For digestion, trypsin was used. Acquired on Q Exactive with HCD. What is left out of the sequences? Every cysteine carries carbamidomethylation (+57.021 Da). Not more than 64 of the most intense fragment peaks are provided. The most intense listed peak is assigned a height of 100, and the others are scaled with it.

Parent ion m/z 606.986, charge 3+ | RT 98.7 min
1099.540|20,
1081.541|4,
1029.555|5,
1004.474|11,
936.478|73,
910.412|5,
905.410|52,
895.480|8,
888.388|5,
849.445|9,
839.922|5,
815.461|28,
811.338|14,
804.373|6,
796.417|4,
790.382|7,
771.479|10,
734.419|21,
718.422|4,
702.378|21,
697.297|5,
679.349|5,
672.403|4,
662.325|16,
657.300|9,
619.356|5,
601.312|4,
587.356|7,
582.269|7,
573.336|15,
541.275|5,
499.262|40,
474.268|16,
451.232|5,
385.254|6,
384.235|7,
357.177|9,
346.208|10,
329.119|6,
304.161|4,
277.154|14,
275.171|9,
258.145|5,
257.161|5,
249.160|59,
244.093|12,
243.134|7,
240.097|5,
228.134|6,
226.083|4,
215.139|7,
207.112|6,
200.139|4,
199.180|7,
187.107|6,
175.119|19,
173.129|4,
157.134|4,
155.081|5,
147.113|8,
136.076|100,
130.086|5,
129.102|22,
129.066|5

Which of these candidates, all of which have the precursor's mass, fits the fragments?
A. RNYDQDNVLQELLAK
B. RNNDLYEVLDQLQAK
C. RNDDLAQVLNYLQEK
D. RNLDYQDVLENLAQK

D, namely RNLDYQDVLENLAQK. b and y ions matched in the spectrum: 1 for A, 7 for B, 1 for C and 13 for D.

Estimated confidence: very strong, 99%
Peaks accounted for: 129.102 is y1-H2O; 130.086 is y1-NH3; 136.076 is imm Y; 147.113 is y1; 200.139 is int. NL-CO; 215.139 is int. LE-CO; 228.134 is int. NL; 243.134 is int. LE; 244.093 is int. QD; 257.161 is y2-H2O; 258.145 is y2-NH3; 275.171 is y2; 346.208 is y3; 357.177 is int. LEN; 384.235 is b3; 499.262 is b4; 573.336 is y5; 601.312 is prec-NH3+++; 662.325 is b5; 702.378 is y6; 790.382 is b6; 815.461 is y7; 888.388 is b7-NH3; 905.410 is b7; 1004.474 is b8; 1029.555 is y9